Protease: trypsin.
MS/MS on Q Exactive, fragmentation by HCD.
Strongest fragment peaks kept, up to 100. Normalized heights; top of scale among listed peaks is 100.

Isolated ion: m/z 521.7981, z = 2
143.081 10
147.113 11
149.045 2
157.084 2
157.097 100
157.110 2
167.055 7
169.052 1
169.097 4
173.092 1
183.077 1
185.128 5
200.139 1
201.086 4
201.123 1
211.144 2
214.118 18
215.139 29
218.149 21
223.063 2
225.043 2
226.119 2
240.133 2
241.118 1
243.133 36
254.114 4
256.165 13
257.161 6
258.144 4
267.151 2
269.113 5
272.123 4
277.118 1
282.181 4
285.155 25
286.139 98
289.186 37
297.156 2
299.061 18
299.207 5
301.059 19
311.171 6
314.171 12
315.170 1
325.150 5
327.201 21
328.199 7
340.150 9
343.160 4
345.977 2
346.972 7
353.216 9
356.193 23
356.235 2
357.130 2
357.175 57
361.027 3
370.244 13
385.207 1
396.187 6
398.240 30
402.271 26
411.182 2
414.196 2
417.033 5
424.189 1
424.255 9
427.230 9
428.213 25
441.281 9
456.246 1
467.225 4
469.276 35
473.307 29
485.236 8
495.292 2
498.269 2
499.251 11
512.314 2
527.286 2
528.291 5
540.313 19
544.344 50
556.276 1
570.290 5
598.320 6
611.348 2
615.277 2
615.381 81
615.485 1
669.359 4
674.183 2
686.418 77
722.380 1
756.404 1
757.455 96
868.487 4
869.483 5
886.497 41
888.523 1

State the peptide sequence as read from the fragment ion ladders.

The 2+ precursor ion, m/z 521.7981, has neutral mass 1041.582 Da.

y series read C-terminus first; origin at water plus a proton (19.018):
y1 147.113: +128.095 = K
y2 218.149: +71.036 = A
y3 289.186: +71.037 = A
y4 402.271: +113.085 = L/I
y5 473.307: +71.036 = A
y6 544.344: +71.037 = A
y7 615.381: +71.037 = A
y8 686.418: +71.037 = A
y9 757.455: +71.037 = A
y10 886.497: +129.042 = E
Step from the final y ion to the whole peptide (MH+): 156.09 = a gap that may be R, or G + V (this step gives no order)

From a start of one proton (1.007), the b ions read from the N-terminal end:
b 157.097: +156.090 = a gap that may be R, or G + V (this step gives no order)
b 286.139: +129.042 = E
b 357.175: +71.036 = A
b 428.213: +71.038 = A
b 499.251: +71.038 = A
b 570.290: +71.039 = A

These singly charged ions give only part of the sequence: [gap 156.090]EAAAAALAAK. I and L are not distinguished.

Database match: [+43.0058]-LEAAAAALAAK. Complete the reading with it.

The gap of 156.090 is [+43.0058]-L, calculated 156.090.
Calculated mass 1041.582 Da; observed 1041.582 Da.

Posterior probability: 90%
Ion assignments:
mz,ion
143.081,internal-AA
147.113,y1
157.097,b1
173.092,internal-EA-CO
183.077,internal-EA-H2O
185.128,internal-AL
200.139,y2-H2O
201.086,internal-EA
201.123,y2-NH3
214.118,internal-AAA
218.149,y2
254.114,internal-EAA-H2O
256.165,internal-AAL
258.144,a2
272.123,internal-EAA
285.155,internal-AAAA
286.139,b2
289.186,y3
327.201,internal-AAAL
343.160,internal-EAAA
357.175,b3
402.271,y4
428.213,b4
473.307,y5
499.251,b5
544.344,y6
570.290,b6
615.381,y7
686.418,y8
757.455,y9
868.487,y10-H2O
886.497,y10